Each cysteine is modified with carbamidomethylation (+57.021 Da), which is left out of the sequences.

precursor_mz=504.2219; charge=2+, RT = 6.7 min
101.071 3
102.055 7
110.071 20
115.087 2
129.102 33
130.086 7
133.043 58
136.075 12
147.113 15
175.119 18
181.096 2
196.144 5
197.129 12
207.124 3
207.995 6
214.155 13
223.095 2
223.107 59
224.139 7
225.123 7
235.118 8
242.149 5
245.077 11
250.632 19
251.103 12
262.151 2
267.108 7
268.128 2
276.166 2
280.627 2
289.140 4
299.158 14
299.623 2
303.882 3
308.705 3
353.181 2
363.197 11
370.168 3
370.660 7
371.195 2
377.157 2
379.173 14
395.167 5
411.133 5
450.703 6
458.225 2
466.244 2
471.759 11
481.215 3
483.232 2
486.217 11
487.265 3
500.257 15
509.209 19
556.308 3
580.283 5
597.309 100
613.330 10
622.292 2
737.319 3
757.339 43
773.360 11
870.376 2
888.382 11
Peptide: SYCPHSTR
Confidence in the match: 0.99
Not ruled out: none
Modified residues: only the fixed ones
Formula: C41H62N14O14S
Calculated mass: 1006.4291 Da
Mass error: +0.2 ppm
Matched intensity: 61%
Bond coverage: 6 of 7
Protein: Thioredoxin reductase 3 (TXNRD3, Q86VQ6)
Protein positions: 74-81
Neutral mass: 1006.429 Da
Peak labels:
175.119	y_1
276.166	y_2
363.197	y_3
500.257	y_4
250.632	y_4^2
597.309	y_5
299.158	y_5^2
757.339	y_6
379.173	y_6^2
251.103	b_2
411.133	b_3
483.232	y_4-17
580.283	y_5-17
370.168	y_6-18^2
370.660	y_6-17^2
223.107	a_2
207.124	int. PH-28
235.118	int. PH
110.071	imm(H)
133.043	imm(C(cam))
136.075	imm(Y)

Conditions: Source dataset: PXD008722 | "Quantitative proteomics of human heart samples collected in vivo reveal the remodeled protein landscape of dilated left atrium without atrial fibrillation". This one is from Homo sapiens. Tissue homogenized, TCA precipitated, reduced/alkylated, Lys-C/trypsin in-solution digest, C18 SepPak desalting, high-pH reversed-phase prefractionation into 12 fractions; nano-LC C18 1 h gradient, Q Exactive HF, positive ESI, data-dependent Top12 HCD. The peptides result from digestion with trypsin. Ions fragmented via HCD.